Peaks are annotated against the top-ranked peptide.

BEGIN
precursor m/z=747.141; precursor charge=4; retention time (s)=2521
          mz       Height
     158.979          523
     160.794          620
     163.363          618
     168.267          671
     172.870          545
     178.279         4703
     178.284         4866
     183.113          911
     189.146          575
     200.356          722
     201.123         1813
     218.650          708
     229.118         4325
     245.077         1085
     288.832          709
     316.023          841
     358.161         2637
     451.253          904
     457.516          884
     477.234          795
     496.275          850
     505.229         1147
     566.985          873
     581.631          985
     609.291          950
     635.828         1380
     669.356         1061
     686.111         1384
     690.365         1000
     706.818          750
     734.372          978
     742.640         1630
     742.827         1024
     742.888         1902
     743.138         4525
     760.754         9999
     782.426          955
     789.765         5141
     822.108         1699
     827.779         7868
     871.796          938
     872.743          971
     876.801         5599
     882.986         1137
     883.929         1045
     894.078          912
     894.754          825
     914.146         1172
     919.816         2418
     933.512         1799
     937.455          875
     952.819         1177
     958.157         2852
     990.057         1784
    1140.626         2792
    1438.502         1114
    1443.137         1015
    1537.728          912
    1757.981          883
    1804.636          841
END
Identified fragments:
- y(13)++, 635.828
- y(18)++, 882.986
- y(19)++ +T, 933.512
- y(20)++ +I, 990.057
- y(23)++ +PGF, 1140.626
- y(23)+++, 760.754
- y(24)+++ +S, 789.765
- y(25)+++ +N, 827.779
- y(26)+++ +F, 876.801
- y(27)+++ +E, 919.816
- y(28)+++ +D, 958.157
- b(2)+ +ID, 229.118
- b(3)+ +E, 358.161
- b(4)+ +F, 505.229
- a(2)+, 201.123
- a(4)+, 477.234
- precursor-H2O++++, 742.640
- precursor-NH3++++, 742.888
- DE internal, 245.077
- precursor-NH3++++ iso1, 743.138
Sequence: IDEFNSPGFITGKPLVLGGSHGRESATAK (very likely, 90%)
Modified residues: none | Calculated mass: 2984.5356 Da | Share of listed intensity explained: 59% | Bond coverage: 10 of 28 | Neutral mass: 2984.535 Da | Residues whose order the peaks leave open: P7-F9, G12-V16, L17-K29

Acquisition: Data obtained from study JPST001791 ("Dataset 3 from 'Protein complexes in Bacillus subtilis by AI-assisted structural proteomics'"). organism=Bacillus subtilis subsp. subtilis str. 168. The sample: strain: 168; material: cells, soluble proteome; treatment: in-cell crosslinking with DSSO; extract: crosslinked peptides enriched by cation exchange and size exclusion chromatography. The proteins underwent trypsin digestion. Measurements were performed with Orbitrap Fusion Lumos as the instrument.